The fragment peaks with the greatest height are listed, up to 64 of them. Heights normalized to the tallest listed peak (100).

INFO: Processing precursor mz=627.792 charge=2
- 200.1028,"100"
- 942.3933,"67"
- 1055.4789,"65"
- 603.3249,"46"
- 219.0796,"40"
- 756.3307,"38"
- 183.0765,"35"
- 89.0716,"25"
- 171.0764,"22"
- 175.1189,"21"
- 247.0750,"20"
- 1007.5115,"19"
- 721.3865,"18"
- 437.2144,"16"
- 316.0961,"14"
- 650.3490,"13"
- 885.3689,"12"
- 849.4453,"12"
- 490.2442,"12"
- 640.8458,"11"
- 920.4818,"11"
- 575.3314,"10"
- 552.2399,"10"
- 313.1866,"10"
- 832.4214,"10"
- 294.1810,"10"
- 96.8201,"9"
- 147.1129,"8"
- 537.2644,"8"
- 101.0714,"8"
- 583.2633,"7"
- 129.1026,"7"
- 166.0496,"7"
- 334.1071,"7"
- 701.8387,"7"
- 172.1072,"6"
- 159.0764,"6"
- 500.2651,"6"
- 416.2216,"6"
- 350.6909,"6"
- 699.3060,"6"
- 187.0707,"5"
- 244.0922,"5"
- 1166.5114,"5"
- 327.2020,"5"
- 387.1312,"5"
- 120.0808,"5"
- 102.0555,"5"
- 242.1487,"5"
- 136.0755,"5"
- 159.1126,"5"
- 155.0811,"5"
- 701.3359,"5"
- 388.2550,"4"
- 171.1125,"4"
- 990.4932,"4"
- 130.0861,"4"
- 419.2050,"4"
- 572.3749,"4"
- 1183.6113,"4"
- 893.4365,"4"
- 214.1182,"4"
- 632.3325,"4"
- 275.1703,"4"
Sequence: AQLGEGFDFDR
Match confidence: 99%
Modifications: none
Elemental formula: C55H79N15O19
Share of listed intensity explained: 51%
Observed mass: 1253.569 Da
Order not fixed by the main ion series: A1-Q2, F9-D10
Assigned peaks: {"Imm-Q": 101.0714, "Imm-E": 102.0555, "Imm-F": 120.0808, "int(GE-CO)": 159.0764, "int(LG)": 171.1125, "a2": 172.1072, "y1": 175.1189, "b2-NH3": 183.0765, "int(GE)": 187.0707, "b2": 200.1028, "int(QL)": 242.1487, "int(GEG)": 244.0922, "b3": 313.1866, "y3-H2O": 419.2050, "y3": 437.2144, "y4": 552.2399, "y10-H2O++": 583.2633, "y5": 699.3060, "y6": 756.3307, "y7": 885.3689, "y8": 942.3933, "y9": 1055.4789, "y10-NH3": 1166.5114}
Probably mixed in: DMSAQALNEFK, 2+, precursor 627.29. Ions: y1 147.1129, b2 247.0750, y2 294.1810, b3 334.1071, y4 537.2644, y5 650.3490, y6 721.3865, y7 849.4453, y8 920.4818, y9 1007.5115

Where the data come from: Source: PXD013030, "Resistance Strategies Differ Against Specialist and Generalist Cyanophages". Experimental condition: organism: Synechococcus; treatment: uninfected. Protease for the digest: trypsin. Spectra from Q Exactive, fragmentation method HCD.